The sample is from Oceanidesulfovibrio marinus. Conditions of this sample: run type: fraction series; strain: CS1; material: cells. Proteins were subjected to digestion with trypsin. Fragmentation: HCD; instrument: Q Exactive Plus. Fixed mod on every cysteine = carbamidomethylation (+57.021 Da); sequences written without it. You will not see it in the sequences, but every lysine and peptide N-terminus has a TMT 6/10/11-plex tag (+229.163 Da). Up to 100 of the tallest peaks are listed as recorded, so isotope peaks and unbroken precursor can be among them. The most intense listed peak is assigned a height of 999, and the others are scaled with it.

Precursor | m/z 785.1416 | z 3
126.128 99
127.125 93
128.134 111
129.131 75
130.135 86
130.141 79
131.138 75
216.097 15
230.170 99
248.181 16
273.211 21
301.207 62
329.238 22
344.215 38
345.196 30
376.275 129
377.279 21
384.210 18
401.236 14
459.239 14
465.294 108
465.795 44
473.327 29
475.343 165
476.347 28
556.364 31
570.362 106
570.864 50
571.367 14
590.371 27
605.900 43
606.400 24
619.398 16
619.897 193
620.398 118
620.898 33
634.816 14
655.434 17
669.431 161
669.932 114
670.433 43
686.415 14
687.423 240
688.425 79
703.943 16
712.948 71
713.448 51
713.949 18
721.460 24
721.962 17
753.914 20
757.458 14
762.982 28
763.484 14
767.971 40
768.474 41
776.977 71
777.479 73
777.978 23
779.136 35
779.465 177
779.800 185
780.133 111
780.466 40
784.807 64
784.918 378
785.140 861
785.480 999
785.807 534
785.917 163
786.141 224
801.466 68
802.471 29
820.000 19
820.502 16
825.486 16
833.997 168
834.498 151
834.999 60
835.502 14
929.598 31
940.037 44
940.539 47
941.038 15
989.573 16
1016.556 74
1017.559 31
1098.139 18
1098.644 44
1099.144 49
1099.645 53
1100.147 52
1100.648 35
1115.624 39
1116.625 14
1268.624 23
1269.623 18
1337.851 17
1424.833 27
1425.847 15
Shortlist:
#1 DNLKPLVVSQNPDVK: confident, 99%
Mods: only the fixed ones
Monoisotopic mass: 2352.3985 Da
Precursor error: +1.9 ppm
Share of listed intensity explained: 83%
Taxon: Oceanidesulfovibrio marinus
Neutral mass: 2352.403 Da
Labelled peaks: 376.275 = y1, 475.343 = y2, 590.371 = y3, 687.423 = y4, 344.215 = y4++, 801.466 = y5, 401.236 = y5++, 1016.556 = y7, 1115.624 = y8, 1424.833 = y11, 345.196 = b1, 459.239 = b2, 465.294 = b4++, 570.362 = b6++, 619.897 = b7++, 1337.851 = b8, 669.431 = b8++, 712.948 = b9++, 776.977 = b10++, 833.997 = b11++, 940.037 = b13++, 989.573 = b14++, 703.943 = b9-H2O++, 767.971 = b10-H2O++, 825.486 = b11-NH3++, 779.136 = parent-H2O+++, 779.465 = parent-NH3+++, 785.140 = parent+++, 216.097 = int. SQ, 230.170 = intact tag, 126.128 = reporter ion, 127.125 = reporter ion, 128.134 = reporter ion, 129.131 = reporter ion, 130.135 = reporter ion, 130.141 = reporter ion, 131.138 = reporter ion, 377.279 = y1 isotope, 465.795 = b4++ isotope, 476.347 = y2 isotope, 570.864 = b6++ isotope, 571.367 = b6++ 2nd isotope, 620.398 = b7++ isotope, 620.898 = b7++ 2nd isotope, 669.932 = b8++ isotope, 670.433 = b8++ 2nd isotope, 688.425 = y4 isotope, 713.448 = b9++ isotope, 713.949 = b9++ 2nd isotope, 768.474 = b10-H2O++ isotope, 777.479 = b10++ isotope, 777.978 = b10++ 2nd isotope, 779.800 = parent-NH3+++ isotope, 780.133 = parent-NH3+++ 2nd isotope, 780.466 = parent-NH3+++ 3rd isotope, 785.480 = parent+++ isotope, 785.807 = parent+++ 2nd isotope, 786.141 = parent+++ 3rd isotope, 802.471 = y5 isotope, 834.498 = b11++ isotope, 834.999 = b11++ 2nd isotope, 835.502 = b11++ 3rd isotope, 940.539 = b13++ isotope, 941.038 = b13++ 2nd isotope, 1017.559 = y7 isotope, 1116.625 = y8 isotope, 1425.847 = y11 isotope